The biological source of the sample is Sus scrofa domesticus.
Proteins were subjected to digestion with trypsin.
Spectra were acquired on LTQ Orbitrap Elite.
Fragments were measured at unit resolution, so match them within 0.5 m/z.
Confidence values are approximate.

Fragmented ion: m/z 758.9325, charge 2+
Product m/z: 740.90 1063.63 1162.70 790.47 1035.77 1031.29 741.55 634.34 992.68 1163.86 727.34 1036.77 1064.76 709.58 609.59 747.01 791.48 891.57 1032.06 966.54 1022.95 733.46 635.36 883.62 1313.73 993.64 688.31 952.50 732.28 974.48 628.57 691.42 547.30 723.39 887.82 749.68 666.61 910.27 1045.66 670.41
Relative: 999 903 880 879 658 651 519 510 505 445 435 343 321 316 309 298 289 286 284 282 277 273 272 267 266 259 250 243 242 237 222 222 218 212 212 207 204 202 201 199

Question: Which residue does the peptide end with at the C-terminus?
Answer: K (lysine).

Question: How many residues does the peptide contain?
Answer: A total of 16 residues.

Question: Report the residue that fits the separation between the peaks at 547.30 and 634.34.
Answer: gap=87.04; residue=serine (S); residue mass=87.03

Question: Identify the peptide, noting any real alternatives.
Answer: AIGIVATTGVSTEIGK
Probability correct: 0.99
Not ruled out: n/a

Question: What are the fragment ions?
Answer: y5 at 547.30 | y6 at 634.34 | y6 isotope at 635.36 | y15++ at 723.39 | b8 at 727.34 | y7 at 733.46 | y8 at 790.47 | y8 isotope at 791.48 | b10 at 883.62 | y9 at 891.57 | y10-H2O at 974.48 | y10 at 992.68 | y10 isotope at 993.64 | y11-H2O at 1045.66 | y11 at 1063.63 | y11 isotope at 1064.76 | y12 at 1162.70 | y12 isotope at 1163.86 | b14 at 1313.73